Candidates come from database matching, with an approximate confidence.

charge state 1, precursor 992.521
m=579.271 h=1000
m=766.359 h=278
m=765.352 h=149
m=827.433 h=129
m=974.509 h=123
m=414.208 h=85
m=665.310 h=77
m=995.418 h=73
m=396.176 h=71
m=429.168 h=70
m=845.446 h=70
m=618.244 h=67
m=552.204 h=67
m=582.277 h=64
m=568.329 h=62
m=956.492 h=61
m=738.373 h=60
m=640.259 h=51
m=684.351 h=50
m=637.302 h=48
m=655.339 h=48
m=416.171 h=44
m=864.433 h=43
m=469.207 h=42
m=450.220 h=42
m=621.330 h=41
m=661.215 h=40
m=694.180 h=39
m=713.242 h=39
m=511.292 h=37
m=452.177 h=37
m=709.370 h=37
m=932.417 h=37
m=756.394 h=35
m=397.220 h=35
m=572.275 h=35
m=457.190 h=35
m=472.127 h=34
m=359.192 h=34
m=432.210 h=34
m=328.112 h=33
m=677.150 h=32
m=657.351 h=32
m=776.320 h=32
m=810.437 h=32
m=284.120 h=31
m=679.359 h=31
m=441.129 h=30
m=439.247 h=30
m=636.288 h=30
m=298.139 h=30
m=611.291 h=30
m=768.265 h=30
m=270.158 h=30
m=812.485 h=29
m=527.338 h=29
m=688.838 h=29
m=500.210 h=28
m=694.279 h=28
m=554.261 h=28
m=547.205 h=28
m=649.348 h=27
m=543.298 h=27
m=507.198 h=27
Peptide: KVWPGSTAF
Estimated confidence: 99%
Calculated monoisotopic mass: 991.5127 Da
Explained intensity: 42%
Backbone bonds with an ion: 8 of 8
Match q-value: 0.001
Species: Homo sapiens
Precursor neutral mass: 991.514 Da
Identified fragments: 511.292 -> b4, 568.329 -> b5, 579.271 -> y6, 655.339 -> b6, 738.373 -> b7-H2O, 756.394 -> b7, 765.352 -> y7, 810.437 -> b8-NH3, 827.433 -> b8, 864.433 -> y8, 974.509 -> p-H2O

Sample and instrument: The sample was obtained from Homo sapiens. Conditions of this sample: material: pleural effusion cells; clinical group: epithelioid malignant pleural mesothelioma; extract: HLA class I peptides (W6/32 immunoprecipitation). No digest: the peptides were measured without adding a protease. Measured on Bruker Daltonics timsTOF series.